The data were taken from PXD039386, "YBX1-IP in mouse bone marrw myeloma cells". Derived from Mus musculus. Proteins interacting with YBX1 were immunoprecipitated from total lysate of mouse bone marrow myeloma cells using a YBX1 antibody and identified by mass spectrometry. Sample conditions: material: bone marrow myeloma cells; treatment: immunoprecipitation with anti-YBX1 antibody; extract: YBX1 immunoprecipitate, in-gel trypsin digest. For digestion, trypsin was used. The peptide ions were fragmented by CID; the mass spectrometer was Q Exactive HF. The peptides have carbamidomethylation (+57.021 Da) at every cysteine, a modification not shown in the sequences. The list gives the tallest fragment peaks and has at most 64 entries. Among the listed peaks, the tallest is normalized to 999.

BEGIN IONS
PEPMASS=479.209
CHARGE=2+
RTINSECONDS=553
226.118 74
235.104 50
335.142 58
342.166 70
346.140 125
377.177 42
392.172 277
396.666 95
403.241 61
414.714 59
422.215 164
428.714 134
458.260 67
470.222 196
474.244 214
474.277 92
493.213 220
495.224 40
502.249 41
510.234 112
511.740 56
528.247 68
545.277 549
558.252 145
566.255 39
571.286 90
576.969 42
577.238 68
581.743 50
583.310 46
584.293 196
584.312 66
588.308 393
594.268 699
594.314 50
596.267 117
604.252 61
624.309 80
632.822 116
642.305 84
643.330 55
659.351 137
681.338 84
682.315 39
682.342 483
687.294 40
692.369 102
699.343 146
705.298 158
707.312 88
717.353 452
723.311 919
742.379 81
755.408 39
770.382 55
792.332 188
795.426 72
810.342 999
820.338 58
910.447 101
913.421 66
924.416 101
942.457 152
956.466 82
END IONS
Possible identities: {"FSETTGCR": "99%"}
Mods: only the fixed ones
Share of listed intensity explained: 39%
Bond coverage: 5 of 7
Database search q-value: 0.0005
Neutral mass: 956.403 Da
Order not fixed by the main ion series: G6-R8
Identified fragments: b2 (235.104), b3-H2O (346.140), y3 (392.172), y7-H2O(2+) (396.666), y4 (493.213), b5 (566.255), y5-NH3 (577.238), y5 (594.268), y6-H2O (705.298), y6 (723.311), y7-H2O (792.332), y7 (810.342)